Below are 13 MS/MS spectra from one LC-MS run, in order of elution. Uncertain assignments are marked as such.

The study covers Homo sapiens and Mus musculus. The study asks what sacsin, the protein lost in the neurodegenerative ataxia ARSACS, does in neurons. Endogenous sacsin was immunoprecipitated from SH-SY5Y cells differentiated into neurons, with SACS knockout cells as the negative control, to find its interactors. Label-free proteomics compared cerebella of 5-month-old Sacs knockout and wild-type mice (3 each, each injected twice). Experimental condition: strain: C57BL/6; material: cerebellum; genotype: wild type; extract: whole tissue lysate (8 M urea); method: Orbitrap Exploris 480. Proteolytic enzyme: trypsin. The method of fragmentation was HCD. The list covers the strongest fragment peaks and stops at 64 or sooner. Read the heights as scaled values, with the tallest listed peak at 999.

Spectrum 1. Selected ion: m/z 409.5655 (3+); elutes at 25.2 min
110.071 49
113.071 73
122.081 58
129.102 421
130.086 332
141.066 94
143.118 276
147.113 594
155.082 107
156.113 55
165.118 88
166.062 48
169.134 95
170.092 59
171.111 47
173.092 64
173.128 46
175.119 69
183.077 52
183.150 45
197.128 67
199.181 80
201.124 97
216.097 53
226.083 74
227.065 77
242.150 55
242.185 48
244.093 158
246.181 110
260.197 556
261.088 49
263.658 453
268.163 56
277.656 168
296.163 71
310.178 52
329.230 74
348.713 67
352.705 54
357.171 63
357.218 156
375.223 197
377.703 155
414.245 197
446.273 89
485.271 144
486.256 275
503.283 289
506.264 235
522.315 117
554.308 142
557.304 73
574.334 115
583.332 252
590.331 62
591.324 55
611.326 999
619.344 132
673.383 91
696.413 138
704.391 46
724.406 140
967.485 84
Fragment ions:
y1 147.113
y2 260.197
y3 375.223
y4 503.283
y6 673.383
b3 357.218
b4 414.245
b6 554.308
b6++ 277.656
b7 611.326
b8 724.406
b10 967.485
y1-H2O 129.102
y1-NH3 130.086
y2-H2O 242.185
y4-H2O 485.271
y4-NH3 486.256
a3 329.230
a7 583.332
a8 696.413
GT(-h2o)-CO internal 113.071
GT(-h2o) internal 141.066
IG-CO internal 143.118
IG internal 171.111
SI-CO internal 173.128
SI internal 201.124
QD-CO internal 216.097
IQ internal 242.150
QD internal 244.093
Matches:
1) RSIGT(-h2o)GGIQDLK | very likely
Modifications: dehydration on T5 | Matched intensity: 66%

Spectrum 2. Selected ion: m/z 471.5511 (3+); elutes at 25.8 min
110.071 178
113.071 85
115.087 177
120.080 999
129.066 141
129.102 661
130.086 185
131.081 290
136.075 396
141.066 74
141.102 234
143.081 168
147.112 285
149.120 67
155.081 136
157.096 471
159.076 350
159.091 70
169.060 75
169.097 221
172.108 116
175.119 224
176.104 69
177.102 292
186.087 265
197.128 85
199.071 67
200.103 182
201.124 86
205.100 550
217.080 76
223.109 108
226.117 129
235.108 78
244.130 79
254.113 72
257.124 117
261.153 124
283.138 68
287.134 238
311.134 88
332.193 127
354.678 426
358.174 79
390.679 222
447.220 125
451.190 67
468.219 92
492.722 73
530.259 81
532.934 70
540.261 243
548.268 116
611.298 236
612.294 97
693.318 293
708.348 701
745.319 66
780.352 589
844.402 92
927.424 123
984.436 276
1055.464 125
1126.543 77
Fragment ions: no assignments
Matches: unassigned

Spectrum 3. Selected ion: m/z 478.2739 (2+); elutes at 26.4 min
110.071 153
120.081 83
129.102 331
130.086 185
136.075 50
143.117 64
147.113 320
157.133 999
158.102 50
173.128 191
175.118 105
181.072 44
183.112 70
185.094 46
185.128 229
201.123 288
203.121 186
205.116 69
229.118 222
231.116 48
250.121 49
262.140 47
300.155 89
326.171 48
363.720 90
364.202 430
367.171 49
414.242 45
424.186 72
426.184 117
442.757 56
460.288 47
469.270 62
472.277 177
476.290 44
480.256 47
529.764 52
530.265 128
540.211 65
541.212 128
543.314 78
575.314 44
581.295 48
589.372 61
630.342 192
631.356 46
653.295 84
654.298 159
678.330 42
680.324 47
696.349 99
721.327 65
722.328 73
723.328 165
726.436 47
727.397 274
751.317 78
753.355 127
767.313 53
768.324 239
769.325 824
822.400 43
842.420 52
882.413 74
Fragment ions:
y1 147.113
y4 476.290
y5 589.372
y6 726.436
y6++ 363.720
y7++ 414.242
y8++ 442.757
b4 367.171
b5 480.256
b7 696.349
y1-H2O 129.102
y1-NH3 130.086
prec-H2O++ 469.270
immonium H 110.071
Matches:
1) AGTHILCIK | near certain
Modifications: none | Matched intensity: 18%

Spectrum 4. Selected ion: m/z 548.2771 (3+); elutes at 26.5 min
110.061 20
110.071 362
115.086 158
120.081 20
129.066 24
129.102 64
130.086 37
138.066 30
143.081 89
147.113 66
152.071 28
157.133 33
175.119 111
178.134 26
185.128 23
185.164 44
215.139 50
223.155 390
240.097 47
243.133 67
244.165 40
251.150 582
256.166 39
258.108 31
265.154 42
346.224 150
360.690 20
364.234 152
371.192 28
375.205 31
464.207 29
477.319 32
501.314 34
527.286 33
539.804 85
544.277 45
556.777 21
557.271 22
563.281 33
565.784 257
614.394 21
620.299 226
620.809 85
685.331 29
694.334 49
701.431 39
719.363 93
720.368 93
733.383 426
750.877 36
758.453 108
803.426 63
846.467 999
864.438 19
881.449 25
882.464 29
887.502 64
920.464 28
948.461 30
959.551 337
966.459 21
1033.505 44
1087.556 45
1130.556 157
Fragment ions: no assignments
Matches: no peptide assigned

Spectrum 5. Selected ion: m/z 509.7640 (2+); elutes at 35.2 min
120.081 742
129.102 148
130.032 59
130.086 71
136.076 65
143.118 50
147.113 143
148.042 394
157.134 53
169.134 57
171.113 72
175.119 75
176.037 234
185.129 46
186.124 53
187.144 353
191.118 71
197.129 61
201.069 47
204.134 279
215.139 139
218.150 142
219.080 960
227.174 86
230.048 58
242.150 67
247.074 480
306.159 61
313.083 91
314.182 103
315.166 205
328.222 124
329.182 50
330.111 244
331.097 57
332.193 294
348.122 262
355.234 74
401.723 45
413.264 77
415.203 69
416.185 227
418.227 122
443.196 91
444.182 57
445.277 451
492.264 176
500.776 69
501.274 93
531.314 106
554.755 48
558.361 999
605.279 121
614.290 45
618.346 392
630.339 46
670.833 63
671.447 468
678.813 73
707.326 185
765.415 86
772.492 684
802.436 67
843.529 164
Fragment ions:
y1 147.113
y2 218.150
y4 418.227
y5 531.314
y6 618.346
y7 765.415
y1-H2O 129.102
y1-NH3 130.086
y3-H2O 329.182
immonium F 120.081
Matches:
1) (pyro)-EAAFSLAEAK | likely

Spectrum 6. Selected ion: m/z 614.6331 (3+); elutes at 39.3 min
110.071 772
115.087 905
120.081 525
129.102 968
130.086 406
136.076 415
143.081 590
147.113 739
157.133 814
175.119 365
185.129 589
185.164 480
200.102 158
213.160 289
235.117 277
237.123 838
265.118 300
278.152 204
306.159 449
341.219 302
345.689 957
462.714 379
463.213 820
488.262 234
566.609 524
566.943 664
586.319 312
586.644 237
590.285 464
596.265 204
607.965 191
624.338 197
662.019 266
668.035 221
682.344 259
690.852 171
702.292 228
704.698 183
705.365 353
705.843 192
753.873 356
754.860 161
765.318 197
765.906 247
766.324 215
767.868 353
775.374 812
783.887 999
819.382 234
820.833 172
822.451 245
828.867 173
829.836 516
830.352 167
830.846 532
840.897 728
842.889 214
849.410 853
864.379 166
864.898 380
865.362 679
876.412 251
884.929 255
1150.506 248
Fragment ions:
y1 175.119
y2 306.159
y5++ 345.689
y7++ 488.262
y10++ 690.852
y12++ 783.887
y13++ 849.410
y13+++ 566.609
y14++ 884.929
y14+++ 590.285
b2 143.081
b8 865.362
b10 1150.506
b13++ 767.868
y10-NH3++ 682.344
y12-NH3++ 775.374
y13-NH3++ 840.897
y14-NH3++ 876.412
a2 115.087
prec-H2O+++ 607.965
immonium Y 136.076
y13+++ iso1 566.943
Matches:
1) AAMGELYEREVREMR at M+2 | near certain
Modifications: none | Matched intensity: 43%

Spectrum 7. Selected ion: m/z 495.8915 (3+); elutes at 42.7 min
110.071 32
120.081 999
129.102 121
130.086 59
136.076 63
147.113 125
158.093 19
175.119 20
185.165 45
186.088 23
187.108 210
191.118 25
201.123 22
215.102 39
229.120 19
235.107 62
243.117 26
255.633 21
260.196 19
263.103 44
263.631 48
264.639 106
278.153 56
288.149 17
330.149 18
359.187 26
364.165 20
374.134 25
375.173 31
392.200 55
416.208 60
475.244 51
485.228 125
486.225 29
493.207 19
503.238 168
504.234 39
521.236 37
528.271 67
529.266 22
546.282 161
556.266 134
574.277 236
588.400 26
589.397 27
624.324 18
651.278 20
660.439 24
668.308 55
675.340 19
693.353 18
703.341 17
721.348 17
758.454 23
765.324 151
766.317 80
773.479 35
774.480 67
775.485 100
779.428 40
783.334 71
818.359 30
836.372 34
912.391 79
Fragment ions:
y1 147.113
y2 278.153
y3 392.200
y4 521.236
y5 668.308
y6 765.324
y7 912.391
b2 288.149
b3 359.187
b4 416.208
b5 503.238
b6 574.277
b7 721.348
b8 818.359
y1-H2O 129.102
y1-NH3 130.086
y3-NH3 375.173
y5-NH3 651.278
b5-H2O 485.228
b5-H2O++ 243.117
b6-H2O 556.266
b7-H2O 703.341
a5 475.244
a6 546.282
a7 693.353
D(-h2o)FE internal 374.134
immonium F 120.081
Matches:
1) RMAGSAFD(-h2o)FENMK | very likely
Modifications: dehydration on D8 | Matched intensity: 65%

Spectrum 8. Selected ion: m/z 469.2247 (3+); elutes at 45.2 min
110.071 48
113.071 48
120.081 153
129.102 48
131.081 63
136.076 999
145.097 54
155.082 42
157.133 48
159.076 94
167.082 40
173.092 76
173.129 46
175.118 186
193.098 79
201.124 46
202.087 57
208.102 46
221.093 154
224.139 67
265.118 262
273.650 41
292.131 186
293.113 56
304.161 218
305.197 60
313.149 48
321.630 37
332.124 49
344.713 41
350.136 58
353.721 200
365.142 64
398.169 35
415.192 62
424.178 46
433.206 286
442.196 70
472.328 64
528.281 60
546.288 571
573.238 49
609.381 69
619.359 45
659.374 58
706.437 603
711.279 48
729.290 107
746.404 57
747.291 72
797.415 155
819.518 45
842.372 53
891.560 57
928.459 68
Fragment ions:
y1 175.118
y2 304.161
y3 433.206
y4 546.288
y4++ 273.650
y5 659.374
y6 746.404
b2 159.076
b4 313.149
b5 442.196
b6 573.238
b8 747.291
y3-H2O 415.192
y3-H2O++ 208.102
y4-H2O 528.281
b5-H2O 424.178
b8-H2O 729.290
b9-H2O 842.372
a2 131.081
Matches:
1) TGT(-h2o)AEMSSILEER | toss-up
2) TGTAEMS(-h2o)SILEER | long shot
3) TGTAE(-h2o)MSSILEER | long shot
4) T(-h2o)GTAEMSSILEER | long shot

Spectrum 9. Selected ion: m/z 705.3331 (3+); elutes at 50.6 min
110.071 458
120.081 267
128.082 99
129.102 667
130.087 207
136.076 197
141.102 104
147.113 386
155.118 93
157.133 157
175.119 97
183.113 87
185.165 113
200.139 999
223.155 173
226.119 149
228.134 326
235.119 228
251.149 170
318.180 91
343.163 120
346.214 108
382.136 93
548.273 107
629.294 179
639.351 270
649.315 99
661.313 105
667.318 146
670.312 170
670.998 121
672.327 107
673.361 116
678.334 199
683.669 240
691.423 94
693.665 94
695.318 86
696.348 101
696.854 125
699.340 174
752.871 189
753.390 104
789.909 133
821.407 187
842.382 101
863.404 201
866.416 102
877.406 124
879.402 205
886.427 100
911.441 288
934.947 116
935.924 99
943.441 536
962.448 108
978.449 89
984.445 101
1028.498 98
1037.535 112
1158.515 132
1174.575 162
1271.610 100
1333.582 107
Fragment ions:
y1 147.113
y3 318.180
y13++ 752.871
y14++ 821.407
y16++ 943.441
y16+++ 629.294
b2 228.134
b3 343.163
y1-H2O 129.102
y1-NH3 130.087
y15-NH3++ 877.406
y16-CH4SO++ 911.441
a2 200.139
prec-CH4SO+++ 683.669
prec-NH3+++ 699.340
DEH internal 382.136
immonium H 110.071
Matches:
1) NIDEHANEDVERM(ox)LLGNK at M+1 | toss-up
2) N(deam)IDEHANEDVERM(ox)LLGNK | long shot

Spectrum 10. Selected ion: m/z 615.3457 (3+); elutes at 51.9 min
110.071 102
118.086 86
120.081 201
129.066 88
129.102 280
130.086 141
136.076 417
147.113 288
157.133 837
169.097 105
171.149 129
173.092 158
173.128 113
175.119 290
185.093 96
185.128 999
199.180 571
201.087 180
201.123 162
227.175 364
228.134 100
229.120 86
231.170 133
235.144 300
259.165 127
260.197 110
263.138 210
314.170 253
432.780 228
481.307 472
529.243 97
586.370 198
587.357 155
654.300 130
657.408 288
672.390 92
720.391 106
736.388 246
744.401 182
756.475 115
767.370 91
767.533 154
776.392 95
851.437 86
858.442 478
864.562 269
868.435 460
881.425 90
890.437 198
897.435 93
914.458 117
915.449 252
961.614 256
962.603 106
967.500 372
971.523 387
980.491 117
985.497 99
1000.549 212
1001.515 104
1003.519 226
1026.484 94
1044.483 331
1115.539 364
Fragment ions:
y1 147.113
y2 260.197
y8 864.562
y8++ 432.780
y9 961.614
y9++ 481.307
b6 529.243
b10 881.425
y1-H2O 129.102
y1-NH3 130.086
Matches:
1) MASPAAPSPAPPPISPIIK at M+2 | likely

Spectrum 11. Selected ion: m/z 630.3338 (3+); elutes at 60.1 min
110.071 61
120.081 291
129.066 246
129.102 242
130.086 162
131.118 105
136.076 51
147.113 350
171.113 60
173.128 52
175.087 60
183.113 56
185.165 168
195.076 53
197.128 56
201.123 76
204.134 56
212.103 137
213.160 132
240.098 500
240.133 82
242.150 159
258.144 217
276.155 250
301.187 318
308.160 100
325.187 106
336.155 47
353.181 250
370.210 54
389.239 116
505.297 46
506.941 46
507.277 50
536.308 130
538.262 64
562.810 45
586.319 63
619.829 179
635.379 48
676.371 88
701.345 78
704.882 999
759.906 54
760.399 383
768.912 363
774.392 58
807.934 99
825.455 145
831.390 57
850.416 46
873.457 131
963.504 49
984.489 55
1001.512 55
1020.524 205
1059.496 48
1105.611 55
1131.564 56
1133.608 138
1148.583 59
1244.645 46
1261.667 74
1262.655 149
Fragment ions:
y1 147.113
y2 276.155
y3 389.239
y4 536.308
y5 635.379
y8++ 505.297
y9++ 562.810
y10++ 619.829
y11++ 676.371
y12++ 704.882
y13++ 768.912
y14++ 825.455
b2 240.098
b3 353.181
b5 538.262
y1-H2O 129.102
y1-NH3 130.086
y2-H2O 258.144
y13-H2O++ 759.906
y13-NH3++ 760.399
b3-NH3 336.155
a2 212.103
a3 325.187
GL internal 171.113
QL internal 242.150
QLQ internal 370.210
immonium F 120.081
Matches:
1) (pyro)-EQLQGLNDRFAVFIEK | likely

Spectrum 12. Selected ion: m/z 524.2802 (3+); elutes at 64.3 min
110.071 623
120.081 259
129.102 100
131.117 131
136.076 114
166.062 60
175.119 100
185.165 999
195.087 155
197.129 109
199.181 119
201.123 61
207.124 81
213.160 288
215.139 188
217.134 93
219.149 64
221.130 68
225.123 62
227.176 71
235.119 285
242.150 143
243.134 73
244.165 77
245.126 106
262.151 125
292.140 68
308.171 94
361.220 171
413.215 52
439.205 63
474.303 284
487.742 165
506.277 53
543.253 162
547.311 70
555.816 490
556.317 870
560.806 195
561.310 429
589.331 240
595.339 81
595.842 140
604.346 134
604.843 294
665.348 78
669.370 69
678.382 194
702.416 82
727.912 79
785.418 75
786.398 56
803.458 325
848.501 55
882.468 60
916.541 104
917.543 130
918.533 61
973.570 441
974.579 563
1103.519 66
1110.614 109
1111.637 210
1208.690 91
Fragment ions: no assignments
Matches: none found

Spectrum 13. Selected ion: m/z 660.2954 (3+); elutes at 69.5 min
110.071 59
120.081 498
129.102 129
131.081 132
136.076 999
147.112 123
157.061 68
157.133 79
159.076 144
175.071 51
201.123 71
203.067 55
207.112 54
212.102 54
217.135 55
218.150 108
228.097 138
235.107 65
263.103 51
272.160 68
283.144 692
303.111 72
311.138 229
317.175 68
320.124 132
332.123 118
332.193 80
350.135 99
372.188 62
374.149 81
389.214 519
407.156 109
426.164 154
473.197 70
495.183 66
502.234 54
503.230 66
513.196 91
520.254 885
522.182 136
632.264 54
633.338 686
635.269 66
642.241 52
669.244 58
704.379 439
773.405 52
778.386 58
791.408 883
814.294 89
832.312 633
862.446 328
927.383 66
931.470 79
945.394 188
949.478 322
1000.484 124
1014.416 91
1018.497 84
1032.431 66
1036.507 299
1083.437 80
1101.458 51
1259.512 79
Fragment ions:
y1 147.112
y2 218.150
y3 332.193
y4 389.214
b2 311.138
b3 426.164
b4 513.196
b7 832.312
b8 945.394
b9 1032.431
b10 1101.458
b12 1259.512
y1-H2O 129.102
y2-NH3 201.123
y4-NH3 372.188
b4-H2O 495.183
b7-H2O 814.294
b8-H2O 927.383
b9-H2O 1014.416
b10-H2O 1083.437
a2 283.144
AS-CO internal 131.081
SS(-h2o) internal 157.061
AS internal 159.076
DS-CO internal 175.071
DS internal 203.067
SF-CO internal 207.112
SS(-h2o)A internal 228.097
SF internal 235.107
FD internal 263.103
SAI internal 272.160
FGD internal 320.124
FDS-H2O internal 332.123
FDS internal 350.135
DSFG internal 407.156
immonium F 120.081
immonium Y 136.076
Matches:
1) YFDSFGDLSS(-h2o)ASAIM(ox)GNAK | toss-up
2) YFDSFGDLSSAS(-h2o)AIM(ox)GNAK | long shot
3) YFDSFGDLS(-h2o)SASAIM(ox)GNAK | long shot